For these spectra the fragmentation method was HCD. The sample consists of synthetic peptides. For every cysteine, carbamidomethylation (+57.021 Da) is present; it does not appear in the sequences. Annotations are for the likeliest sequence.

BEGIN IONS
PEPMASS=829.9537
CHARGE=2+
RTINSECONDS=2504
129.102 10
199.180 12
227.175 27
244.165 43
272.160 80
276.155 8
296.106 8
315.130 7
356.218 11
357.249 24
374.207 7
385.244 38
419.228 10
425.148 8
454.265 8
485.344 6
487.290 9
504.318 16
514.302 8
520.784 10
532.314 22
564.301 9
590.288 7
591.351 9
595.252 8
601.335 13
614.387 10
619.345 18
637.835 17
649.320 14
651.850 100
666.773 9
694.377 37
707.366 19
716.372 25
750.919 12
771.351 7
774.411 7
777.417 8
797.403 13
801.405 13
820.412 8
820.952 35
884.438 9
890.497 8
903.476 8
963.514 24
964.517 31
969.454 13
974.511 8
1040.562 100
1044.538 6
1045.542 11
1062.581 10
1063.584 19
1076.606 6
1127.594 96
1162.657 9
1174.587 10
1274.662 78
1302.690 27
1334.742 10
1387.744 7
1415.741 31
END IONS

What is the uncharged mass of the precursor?
That works out to 1657.893 Da: (m/z − 1.00728) × 2.

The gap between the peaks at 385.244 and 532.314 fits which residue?
It works out to 147.070, which fits phenylalanine (F) (residue mass 147.068).

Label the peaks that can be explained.
y2 +PK = 244.165 | y3 +L = 357.249 | y4 +K = 485.344 | y5 +E = 614.387 | y9 = 1040.562 | y9++ = 520.784 | y10 +S = 1127.594 | y10++ = 564.301 | y11 +F = 1274.662 | y11++ = 637.835 | y12 +L = 1387.744 | y12++ = 694.377 | y13++ +L = 750.919 | b3 +TGL = 272.160 | b4 +L = 385.244 | b5 +F = 532.314 | b6 +S = 619.345 | b13 = 1415.741 | y1-H2O = 129.102 | b5-H2O = 514.302 | b6-H2O = 601.335 | a5 = 504.318 | a6 = 591.351 | parent-H2O++ = 820.952 | int LL-CO = 199.180 | int LL = 227.175

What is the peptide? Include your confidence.
TGLLFSPDVDEKLPK
ID confidence: near certain, 99%
Runners-up: n/a

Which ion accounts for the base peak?
That's y9 at m/z 1040.562, in other words the last 9 residues (PDVDEKLPK), charge 1+.

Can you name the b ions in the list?
b3, b4, b5, b6 and b13.

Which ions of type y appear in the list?
y2, y3, y4, y5, y9, y10, y11, y12 and y13.